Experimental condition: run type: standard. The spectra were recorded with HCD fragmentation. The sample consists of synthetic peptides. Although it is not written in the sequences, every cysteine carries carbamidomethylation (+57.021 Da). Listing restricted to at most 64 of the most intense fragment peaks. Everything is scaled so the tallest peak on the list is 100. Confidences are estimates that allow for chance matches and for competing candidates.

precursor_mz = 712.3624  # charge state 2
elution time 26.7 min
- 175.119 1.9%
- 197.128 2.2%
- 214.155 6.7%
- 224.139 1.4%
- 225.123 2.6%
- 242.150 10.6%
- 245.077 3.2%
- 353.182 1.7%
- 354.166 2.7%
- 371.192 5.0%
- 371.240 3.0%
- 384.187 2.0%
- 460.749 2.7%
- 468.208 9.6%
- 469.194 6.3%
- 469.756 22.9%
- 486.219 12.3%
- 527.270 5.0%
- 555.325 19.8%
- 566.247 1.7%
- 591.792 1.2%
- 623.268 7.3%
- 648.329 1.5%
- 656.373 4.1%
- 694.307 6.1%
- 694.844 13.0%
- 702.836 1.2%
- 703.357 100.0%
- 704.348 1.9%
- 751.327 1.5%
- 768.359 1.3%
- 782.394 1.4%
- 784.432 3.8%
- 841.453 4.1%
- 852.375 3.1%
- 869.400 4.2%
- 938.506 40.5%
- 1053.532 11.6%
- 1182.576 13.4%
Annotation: 175.119 (y1); 197.128 (int. PV); 214.155 (a2); 224.139 (b2-H2O); 225.123 (b2-NH3); 242.150 (b2); 245.077 (int. ED); 353.182 (b3-H2O); 354.166 (b3-NH3); 371.192 (b3); 371.240 (y3); 384.187 (int. PGAGT); 460.749 (y10-H2O²⁺); 468.208 (b4-H2O); 469.194 (b4-NH3); 469.756 (y10²⁺); 486.219 (b4); 527.270 (y11²⁺); 555.325 (y5); 566.247 (b5-NH3); 591.792 (y12²⁺); 623.268 (b6-NH3); 648.329 (y13²⁺); 656.373 (y6); 694.307 (b7-NH3); 703.357 (precursor-H2O²⁺); 751.327 (b8-NH3); 768.359 (b8); 784.432 (y8); 841.453 (y9); 852.375 (b9-NH3); 869.400 (b9); 938.506 (y10); 1053.532 (y11); 1182.576 (y12)
Interpretation: QLEDPGAGTPSPVR - very strong, 99%
PTMs: none
Monoisotopic mass: 1422.7103 Da
Mass error: -0.0 ppm
Matched intensity: 95%
Cleavages seen: 10 of 13
Precursor neutral mass: 1422.710 Da
Stretches of unproven order: A7-G8, P10-S11, P12-V13